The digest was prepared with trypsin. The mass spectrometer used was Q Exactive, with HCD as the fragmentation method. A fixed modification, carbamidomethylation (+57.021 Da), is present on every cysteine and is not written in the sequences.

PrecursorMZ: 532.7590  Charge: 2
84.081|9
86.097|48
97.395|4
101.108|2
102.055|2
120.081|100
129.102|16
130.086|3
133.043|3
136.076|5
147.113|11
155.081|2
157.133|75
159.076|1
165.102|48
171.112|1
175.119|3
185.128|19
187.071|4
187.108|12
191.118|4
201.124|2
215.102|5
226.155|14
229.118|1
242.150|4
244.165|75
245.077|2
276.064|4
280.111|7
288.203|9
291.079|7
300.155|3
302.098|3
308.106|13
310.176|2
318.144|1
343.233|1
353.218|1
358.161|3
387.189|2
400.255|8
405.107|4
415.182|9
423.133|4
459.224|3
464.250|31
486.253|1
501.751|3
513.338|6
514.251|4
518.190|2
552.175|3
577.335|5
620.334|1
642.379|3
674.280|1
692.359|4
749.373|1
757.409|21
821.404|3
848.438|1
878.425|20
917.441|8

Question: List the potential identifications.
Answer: FCDEIGVPK
Estimated probability: 99%

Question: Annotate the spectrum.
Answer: 84.08 imm(K-NH3), 86.10 imm(L/I), 101.11 imm(K), 102.06 imm(E), 120.08 imm(F), 129.10 y1-H2O, 130.09 y1-NH3, 133.04 imm(C(cam)), 147.11 y1, 171.11 int. IG, 226.16 y2-H2O, 244.17 y2, 245.08 int. DE, 276.06 int. CD, 280.11 a2, 300.16 int. EIG, 308.11 b2, 343.23 y3, 358.16 int. DEI, 400.26 y4, 405.11 int. CDE, 415.18 int. DEIG, 423.13 b3, 459.22 y8^2+, 513.34 y5, 518.19 int. CDEI, 552.18 b4, 642.38 y6, 757.41 y7, 917.44 y8